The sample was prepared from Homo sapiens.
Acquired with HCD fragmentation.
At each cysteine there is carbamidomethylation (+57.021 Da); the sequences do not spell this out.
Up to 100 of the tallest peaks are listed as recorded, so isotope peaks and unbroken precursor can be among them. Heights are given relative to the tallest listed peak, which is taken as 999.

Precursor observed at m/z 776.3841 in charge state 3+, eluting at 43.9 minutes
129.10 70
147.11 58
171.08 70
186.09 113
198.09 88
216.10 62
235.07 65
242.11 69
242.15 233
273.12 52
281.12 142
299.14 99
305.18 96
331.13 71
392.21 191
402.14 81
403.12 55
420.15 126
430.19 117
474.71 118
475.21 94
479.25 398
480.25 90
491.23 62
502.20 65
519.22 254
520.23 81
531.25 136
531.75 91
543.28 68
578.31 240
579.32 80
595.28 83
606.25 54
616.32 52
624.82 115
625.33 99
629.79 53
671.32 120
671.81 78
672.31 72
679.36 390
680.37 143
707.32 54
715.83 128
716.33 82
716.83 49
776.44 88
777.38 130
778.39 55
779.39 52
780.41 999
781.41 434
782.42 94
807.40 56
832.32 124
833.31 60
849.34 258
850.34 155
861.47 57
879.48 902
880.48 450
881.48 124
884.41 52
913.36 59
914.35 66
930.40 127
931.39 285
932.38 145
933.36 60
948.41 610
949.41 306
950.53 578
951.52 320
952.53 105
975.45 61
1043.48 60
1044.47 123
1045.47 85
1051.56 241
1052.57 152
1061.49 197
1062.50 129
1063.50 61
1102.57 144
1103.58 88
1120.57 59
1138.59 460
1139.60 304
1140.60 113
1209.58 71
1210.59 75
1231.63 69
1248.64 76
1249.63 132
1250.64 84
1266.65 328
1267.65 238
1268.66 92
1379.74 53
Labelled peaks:
- y(1), 147.11
- y(3), 305.18
- y(4), 392.21
- y(5), 479.25
- y(6), 578.31
- y(7), 679.36
- y(8), 780.41
- y(9), 879.48
- y(11), 1051.56
- y(12), 1138.59
- y(13), 1266.65
- y(14), 1379.74
- b(2), 186.09
- b(3), 273.12
- b(4), 420.15
- b(5), 519.22
- b(6), 606.25
- b(8), 849.34
- b(9), 948.41
- b(10), 1061.49
- y(1)-H2O, 129.10
- y(9)-H2O, 861.47
- y(13)-H2O, 1248.64
- y(13)-NH3, 1249.63
- y(13)-H2O^2, 624.82
- b(4)-H2O, 402.14
- b(4)-NH3, 403.12
- b(5)-NH3, 502.20
- b(8)-NH3, 832.32
- b(9)-CH4SO, 884.41
- b(9)-H2O, 930.40
- b(9)-NH3, 931.39
- b(10)-H2O, 1043.48
- b(10)-NH3, 1044.47
- a(5), 491.23
- QS-H2O internal, 198.09
- QS internal, 216.10
- SM[Oxidation] internal, 235.07
- IQ internal, 242.15
- SEN internal, 331.13
- VSEN internal, 430.19
- y(5) isotope, 480.25
- b(5) isotope, 520.23
- y(6) isotope, 579.32
- y(13)-H2O^2 isotope, 625.33
- y(7) isotope, 680.37
- y(8) isotope, 781.41
- y(8) 2nd isotope, 782.42
- b(8) isotope, 850.34
- y(9) isotope, 880.48
- y(9) 2nd isotope, 881.48
- b(9) isotope, 949.41
- y(11) isotope, 1052.57
- b(10) isotope, 1062.50
- b(10) 2nd isotope, 1063.50
- y(12) isotope, 1139.60
- y(12) 2nd isotope, 1140.60
- y(13)-NH3 isotope, 1250.64
- y(13) isotope, 1267.65
- y(13) 2nd isotope, 1268.66
ID: ANSM[Oxidation]VSENVIQSTAVTTVSSGTK
Posterior probability: 0.99
Modifications: oxidation on M4
Elemental formula: C94H163N27O39S
Monoisotopic mass: 2326.1322 Da
Intensity explained: 74%
Cleavages seen: 18 of 22
Precursor neutral mass: 2326.130 Da
Residues whose order the peaks leave open: A1-N2, E7-N8, T13-A14, G21-T22